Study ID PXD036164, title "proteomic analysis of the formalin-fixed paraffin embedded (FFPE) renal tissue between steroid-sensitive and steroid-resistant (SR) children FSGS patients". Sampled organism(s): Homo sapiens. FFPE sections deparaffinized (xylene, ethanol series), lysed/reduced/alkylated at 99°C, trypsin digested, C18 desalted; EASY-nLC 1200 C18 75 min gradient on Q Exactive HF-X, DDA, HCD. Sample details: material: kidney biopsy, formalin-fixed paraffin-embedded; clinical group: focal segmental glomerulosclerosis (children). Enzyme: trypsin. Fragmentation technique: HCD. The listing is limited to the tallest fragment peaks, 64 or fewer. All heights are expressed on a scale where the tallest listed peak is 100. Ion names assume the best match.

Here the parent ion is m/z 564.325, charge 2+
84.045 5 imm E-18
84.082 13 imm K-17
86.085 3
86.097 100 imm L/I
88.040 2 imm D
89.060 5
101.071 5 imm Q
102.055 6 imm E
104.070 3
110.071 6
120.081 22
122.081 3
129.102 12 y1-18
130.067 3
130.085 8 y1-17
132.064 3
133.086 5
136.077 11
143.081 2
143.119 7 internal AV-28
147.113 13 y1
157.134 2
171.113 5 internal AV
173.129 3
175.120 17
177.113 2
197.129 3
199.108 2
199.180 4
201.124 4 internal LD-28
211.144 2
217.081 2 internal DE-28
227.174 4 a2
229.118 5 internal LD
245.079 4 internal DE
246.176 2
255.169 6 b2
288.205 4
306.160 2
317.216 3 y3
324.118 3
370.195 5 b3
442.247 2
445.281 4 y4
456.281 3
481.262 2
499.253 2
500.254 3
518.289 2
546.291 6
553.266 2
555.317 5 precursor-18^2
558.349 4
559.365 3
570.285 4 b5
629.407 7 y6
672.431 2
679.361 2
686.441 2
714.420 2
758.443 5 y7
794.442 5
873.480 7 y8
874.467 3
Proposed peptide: [+27.9949]-LLDEAIQAVK (prob. 90%)
Modified residues: formylation on the N-terminus
Bonds covered: 7 of 9
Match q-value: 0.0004